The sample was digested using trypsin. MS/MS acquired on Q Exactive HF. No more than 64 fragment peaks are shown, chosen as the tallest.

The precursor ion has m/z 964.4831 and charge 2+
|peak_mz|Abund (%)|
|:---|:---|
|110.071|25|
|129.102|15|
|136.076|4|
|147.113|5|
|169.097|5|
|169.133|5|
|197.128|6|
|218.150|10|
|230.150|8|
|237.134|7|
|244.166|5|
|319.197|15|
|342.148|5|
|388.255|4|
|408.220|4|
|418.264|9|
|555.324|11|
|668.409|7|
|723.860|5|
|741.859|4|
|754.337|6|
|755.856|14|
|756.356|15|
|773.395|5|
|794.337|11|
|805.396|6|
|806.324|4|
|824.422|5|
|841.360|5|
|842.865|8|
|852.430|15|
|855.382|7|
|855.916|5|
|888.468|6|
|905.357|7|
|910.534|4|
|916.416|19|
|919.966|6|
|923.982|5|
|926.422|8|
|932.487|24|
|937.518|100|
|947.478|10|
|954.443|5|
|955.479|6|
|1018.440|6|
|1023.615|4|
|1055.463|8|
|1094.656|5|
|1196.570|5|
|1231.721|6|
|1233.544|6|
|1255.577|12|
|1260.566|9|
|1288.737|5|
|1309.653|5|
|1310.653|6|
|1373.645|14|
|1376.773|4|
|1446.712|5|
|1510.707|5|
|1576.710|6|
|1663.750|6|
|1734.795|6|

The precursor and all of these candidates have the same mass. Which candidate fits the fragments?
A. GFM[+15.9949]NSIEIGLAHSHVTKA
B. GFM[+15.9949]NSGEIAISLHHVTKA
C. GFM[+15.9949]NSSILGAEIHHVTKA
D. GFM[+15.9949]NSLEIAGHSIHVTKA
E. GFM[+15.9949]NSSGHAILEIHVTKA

It's E: GFM[+15.9949]NSSGHAILEIHVTKA. Series b and y, matched ions: 10 for A, 10 for B, 11 for C, 12 for D and 19 for E.

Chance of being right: 0.90
Fragment ions: 110.071 is imm. H, 218.150 is y2, 319.197 is y3, 418.264 is y4, 555.324 is y5, 668.409 is y6, 755.856 is b14++, 756.356 is b14++ iso1, 805.396 is b15++, 841.360 is b9-CH4SO, 855.916 is b16++, 905.357 is b9, 910.534 is y8, 919.966 is b17++, 932.487 is prec-CH4SO++, 954.443 is b10-CH4SO, 955.479 is prec-H2O++, 1018.440 is b10, 1023.615 is y9, 1094.656 is y10, 1196.570 is b12-CH4SO, 1231.721 is y11, 1260.566 is b12, 1288.737 is y12, 1309.653 is b13-CH4SO, 1310.653 is b13-CH4SO iso1, 1373.645 is b13, 1446.712 is b14-CH4SO, 1510.707 is b14